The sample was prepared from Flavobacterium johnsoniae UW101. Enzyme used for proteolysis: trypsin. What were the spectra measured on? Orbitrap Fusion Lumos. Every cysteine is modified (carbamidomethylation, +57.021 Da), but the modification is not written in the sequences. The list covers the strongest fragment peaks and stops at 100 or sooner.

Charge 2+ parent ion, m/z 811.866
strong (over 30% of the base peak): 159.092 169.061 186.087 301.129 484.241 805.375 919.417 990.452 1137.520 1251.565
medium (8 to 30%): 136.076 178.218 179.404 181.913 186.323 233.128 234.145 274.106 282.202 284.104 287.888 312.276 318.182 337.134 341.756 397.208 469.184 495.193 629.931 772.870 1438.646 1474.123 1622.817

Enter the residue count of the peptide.
A total of 14 residues.

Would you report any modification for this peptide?
Negative.

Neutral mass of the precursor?
Using (m/z − 1.00728) × 2, the mass is 1621.717 Da.

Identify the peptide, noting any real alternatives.
GQWNFANGTYSYSK
Est. probability: 99%

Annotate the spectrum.
| m/z | ion |
|---|---|
| 159.09 | immonium W |
| 990.45 | y9+ |
| 186.09 | b2+ |
| 1137.52 | y10+ |
| 484.24 | y4+ |
| 1251.57 | y11+ |
| 805.38 | y7+ |
| 169.06 | b2-NH3+ |
| 919.42 | y8+ |
| 301.13 | internal WN |
| 234.15 | y2+ |
| 136.08 | immonium Y |
| 397.21 | y3+ |
| 469.18 | b4-NH3+ |